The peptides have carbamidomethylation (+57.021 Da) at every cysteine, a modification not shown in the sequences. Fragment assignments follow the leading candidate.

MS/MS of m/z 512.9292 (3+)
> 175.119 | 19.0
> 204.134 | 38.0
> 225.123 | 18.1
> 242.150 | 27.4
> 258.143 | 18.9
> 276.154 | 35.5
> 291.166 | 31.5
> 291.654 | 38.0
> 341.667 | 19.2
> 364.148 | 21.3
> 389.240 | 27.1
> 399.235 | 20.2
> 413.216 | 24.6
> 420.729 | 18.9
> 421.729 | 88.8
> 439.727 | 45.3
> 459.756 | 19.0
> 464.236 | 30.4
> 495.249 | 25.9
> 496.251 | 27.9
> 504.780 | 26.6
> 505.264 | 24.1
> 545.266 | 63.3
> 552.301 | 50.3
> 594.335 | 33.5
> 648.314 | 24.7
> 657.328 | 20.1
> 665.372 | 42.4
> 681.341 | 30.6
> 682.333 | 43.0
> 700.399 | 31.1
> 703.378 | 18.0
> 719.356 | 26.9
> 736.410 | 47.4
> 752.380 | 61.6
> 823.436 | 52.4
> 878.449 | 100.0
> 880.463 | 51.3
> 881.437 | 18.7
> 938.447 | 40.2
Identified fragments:
ion	m/z
y1	175.119
b2-NH3	225.123
b2	242.150
y6 2+	341.667
y8 2+	439.727
y5	545.266
y12 2+	648.314
y6	682.333
y8	878.449
Suggested sequence: LQSTTQPVHPESGR
Match probability: 0.90
Mods: none
Cleavages seen: 5 of 13
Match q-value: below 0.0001
Observed mass: 1535.766 Da
Likely also present: KAAQNSGEAEYIEK/3 at m/z 513.25, with y2 276.154, y3 389.240, b4 399.235, y4 552.301, b7 657.328, y5 681.341, y6 752.380, y8 938.447

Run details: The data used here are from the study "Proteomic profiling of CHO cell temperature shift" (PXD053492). organism=Cricetulus griseus. Sample details: strain: CHO-K1 (monoclonal antibody producing); material: cells; medium: SFM-II; treatment: 37 °C (no shift). Proteolytic enzyme: trypsin. Setup: Orbitrap Eclipse, HCD.